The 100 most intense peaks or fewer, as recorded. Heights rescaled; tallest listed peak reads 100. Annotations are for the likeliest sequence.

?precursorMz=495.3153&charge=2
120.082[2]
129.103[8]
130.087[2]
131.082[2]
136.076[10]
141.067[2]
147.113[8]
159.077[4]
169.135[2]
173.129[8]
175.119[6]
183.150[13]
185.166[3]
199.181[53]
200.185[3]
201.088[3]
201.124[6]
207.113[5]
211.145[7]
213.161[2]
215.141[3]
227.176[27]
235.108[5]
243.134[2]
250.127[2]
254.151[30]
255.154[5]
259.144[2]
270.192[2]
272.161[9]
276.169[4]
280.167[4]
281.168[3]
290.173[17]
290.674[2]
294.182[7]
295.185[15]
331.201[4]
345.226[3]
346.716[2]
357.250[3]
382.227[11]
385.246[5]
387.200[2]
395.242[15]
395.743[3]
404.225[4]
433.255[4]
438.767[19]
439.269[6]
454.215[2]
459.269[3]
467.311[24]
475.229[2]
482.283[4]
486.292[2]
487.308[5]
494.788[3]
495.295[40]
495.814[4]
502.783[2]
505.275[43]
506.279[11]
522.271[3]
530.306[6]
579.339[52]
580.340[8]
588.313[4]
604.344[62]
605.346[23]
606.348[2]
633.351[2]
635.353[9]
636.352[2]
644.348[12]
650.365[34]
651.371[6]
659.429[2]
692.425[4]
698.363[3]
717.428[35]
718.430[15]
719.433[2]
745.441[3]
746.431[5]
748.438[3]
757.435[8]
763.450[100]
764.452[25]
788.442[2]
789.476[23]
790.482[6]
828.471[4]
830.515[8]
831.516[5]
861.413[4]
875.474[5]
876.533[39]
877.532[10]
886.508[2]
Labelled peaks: 763.450 is y6+ | 199.181 is a2+ | 876.533 is y7+ | 650.365 is y5+ | 227.176 is b2+ | 764.452 is y6+ M+1 | 438.767 is y7++ | 382.227 is y6++ | 877.532 is y7+ M+1 | 136.076 is imm(Y) | 129.103 is y1-H2O+ | 147.113 is y1+ | 439.269 is y7++ M+1 | 651.371 is y5+ M+1 | 746.431 is y6-NH3+ | 487.308 is y4+ | 433.255 is int. LYR | 331.201 is y3+ | 200.185 is a2+ M+1 | 745.441 is y6-H2O+ | 659.429 is b5+ | 130.087 is y1-NH3+
Leading candidate: ILLYRPSK, confident
Precursor mass error: +9.2 ppm
Matched intensity: 37%
Bond coverage: 6 of 7
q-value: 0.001
From protein: Anti-sigma factor antagonist (DVU_1449, Q72C35)
Position in protein: 77-84
Species: Nitratidesulfovibrio vulgaris
Neutral mass: 988.616 Da
Residues the ladder does not order: P6-S7
Further peaks fit a co-eluting peptide: GTLLVTQTR [z=2] - 159.077 is b2+ | 175.119 is y1+ | 272.161 is b3+ | 276.169 is y2+ | 385.246 is b4+ | 404.225 is y3+ | 505.275 is y4+ | 604.344 is y5+ | 717.428 is y6+ | 830.515 is y7+

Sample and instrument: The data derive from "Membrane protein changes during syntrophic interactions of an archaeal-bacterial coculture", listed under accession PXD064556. Species in the dataset: Nitratidesulfovibrio vulgaris str. Hildenborough and Methanococcus maripaludis S2. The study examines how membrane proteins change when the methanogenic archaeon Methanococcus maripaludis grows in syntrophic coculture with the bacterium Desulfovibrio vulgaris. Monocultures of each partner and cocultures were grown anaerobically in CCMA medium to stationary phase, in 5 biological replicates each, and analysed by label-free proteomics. Conditions of this sample: material: whole cells; medium: CCMA medium, anaerobic, 37 °C; time: stationary phase. Protease for the digest: trypsin. Instrument: Orbitrap Exploris 480; fragmentation: HCD.